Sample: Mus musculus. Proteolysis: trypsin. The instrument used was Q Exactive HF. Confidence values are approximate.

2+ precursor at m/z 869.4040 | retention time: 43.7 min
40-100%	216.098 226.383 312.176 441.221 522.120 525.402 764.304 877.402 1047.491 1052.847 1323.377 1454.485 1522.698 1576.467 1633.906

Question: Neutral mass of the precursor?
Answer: M = (m/z − 1.00728) × 2 = 1736.793 Da.

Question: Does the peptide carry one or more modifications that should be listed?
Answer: Yes. To report: acetylation on K7 and carbamidomethylation on C9.

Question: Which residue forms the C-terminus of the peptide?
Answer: Arginine, i.e. R.

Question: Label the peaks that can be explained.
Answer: 216.10 [b2], 312.18 [y2], 441.22 [y3], 764.30 [y5], 877.40 [y6], 1047.49 [y7], 1522.70 [y11]

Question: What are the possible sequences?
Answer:
- SQFEAQK(+42.01)IC(+57.02)YEHR	99%

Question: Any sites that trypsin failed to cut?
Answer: Count: 0.

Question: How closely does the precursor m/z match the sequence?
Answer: The calculated value is m/z 869.4043, and the resulting error is -0.3 ppm.